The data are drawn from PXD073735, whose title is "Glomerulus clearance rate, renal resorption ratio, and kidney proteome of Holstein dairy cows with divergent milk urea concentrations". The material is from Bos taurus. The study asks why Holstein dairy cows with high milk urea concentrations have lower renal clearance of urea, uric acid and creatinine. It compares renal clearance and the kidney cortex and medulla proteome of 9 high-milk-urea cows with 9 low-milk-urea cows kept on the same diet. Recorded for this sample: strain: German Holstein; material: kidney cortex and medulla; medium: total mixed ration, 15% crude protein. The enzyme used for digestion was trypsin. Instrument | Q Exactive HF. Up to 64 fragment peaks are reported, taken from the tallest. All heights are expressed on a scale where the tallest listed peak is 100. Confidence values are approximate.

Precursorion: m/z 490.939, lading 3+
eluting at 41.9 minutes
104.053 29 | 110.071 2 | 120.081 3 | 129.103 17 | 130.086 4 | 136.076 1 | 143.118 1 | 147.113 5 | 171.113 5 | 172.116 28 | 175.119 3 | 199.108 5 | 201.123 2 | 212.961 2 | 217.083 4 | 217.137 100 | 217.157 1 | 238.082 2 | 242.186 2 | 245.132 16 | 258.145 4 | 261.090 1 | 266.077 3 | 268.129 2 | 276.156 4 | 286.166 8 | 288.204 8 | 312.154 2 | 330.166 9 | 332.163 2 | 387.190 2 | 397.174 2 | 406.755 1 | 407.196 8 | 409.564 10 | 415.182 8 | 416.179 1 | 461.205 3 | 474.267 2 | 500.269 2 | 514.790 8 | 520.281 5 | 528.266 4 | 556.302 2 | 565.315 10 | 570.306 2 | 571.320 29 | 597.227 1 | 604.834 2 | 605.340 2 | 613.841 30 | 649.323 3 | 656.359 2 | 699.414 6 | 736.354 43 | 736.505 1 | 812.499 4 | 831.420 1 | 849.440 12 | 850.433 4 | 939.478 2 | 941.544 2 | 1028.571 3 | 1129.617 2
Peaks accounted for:
175.119 y1
288.204 y2
474.267 y4
571.320 y5
286.166 y5^2
699.414 y6
812.499 y7
406.755 y7^2
941.544 y8
1028.571 y9
514.790 y9^2
1129.617 y10
565.315 y10^2
613.841 y11^2
409.564 y11^3
245.132 b2
604.834 y11-18^2
217.137 a2
171.113 internal PT-28
199.108 internal PT
217.083 internal SE
242.186 internal LK
312.154 internal SEL-18
330.166 internal SEL
415.182 internal PTSE
528.266 internal PTSEL
656.359 internal PTSELK
104.053 immonium M
605.340 y11-18^2 13C
Possible sequences:
1. MIPTSELKPGELR (very strong)
Modified residues: none
Elemental formula: C64H111N17O20S
Monoisotopic mass: 1469.7912 Da
Neutral mass: 1469.795 Da
Cleavage: one end was not made by the enzyme
Order taken from the database: M1-I2, G10-E11